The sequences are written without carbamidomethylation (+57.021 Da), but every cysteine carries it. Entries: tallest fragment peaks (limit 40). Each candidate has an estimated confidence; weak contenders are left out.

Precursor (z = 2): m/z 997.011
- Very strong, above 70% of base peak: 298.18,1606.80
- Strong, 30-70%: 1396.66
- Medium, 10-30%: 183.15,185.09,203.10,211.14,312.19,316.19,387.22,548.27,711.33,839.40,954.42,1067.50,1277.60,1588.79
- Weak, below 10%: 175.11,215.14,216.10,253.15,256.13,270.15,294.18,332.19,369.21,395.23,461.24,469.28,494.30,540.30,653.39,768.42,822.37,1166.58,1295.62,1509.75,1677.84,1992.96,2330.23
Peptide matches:
1. TTLAPLTT[Formyl]VIDQYSEGQK 90%
Mods: formylation on T8 | Intensity explained: 90% | Backbone bonds with an ion: 14 of 17 | From protein: Biotin carboxylase (SMACR_09567, A0A8S8ZG96) | Position in protein: 896-913 | Precursor neutral mass: 1992.007 Da
Fragment assignments: 175.11 is a2+; 183.15 is internal PL-CO; 185.09 is b2-H2O+; 203.10 is b2+; 211.14 is internal PL; 215.14 is internal TL; 294.18 is internal PLT-H2O; 298.18 is b3-H2O+; 312.19 is internal PLT; 316.19 is b3+; 332.19 is y3+; 369.21 is b4-H2O+; 387.22 is b4+; 461.24 is y4+; 540.30 is internal PLTT[Formyl]V; 548.27 is y5+; 653.39 is internal PLTT[Formyl]VI; 711.33 is y6+; 822.37 is y7-NH3+; 839.40 is y7+; 954.42 is y8+; 1067.50 is y9+; 1166.58 is y10+; 1277.60 is y11-H2O+; 1295.62 is y11+; 1396.66 is y12+; 1509.75 is y13+; 1588.79 is y14-H2O+; 1606.80 is y14+; 1677.84 is y15+

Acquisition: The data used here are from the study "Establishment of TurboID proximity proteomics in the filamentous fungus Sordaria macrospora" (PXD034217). The origin of the sample is Sordaria macrospora. The sample: material: mycelium; medium: Sordaria Westergaard's medium with 50 nM biotin and 40 mg/L arginine; time: 4 days growth; treatment: biotin boost 10 µM, 30 min; extract: biotin affinity purification (Strep-Tactin). Digestion was done with trypsin. Source instrument: Q Exactive HF. Peaks come from MaxQuant's processed lists, in which most multiply charged fragments are given as 1+.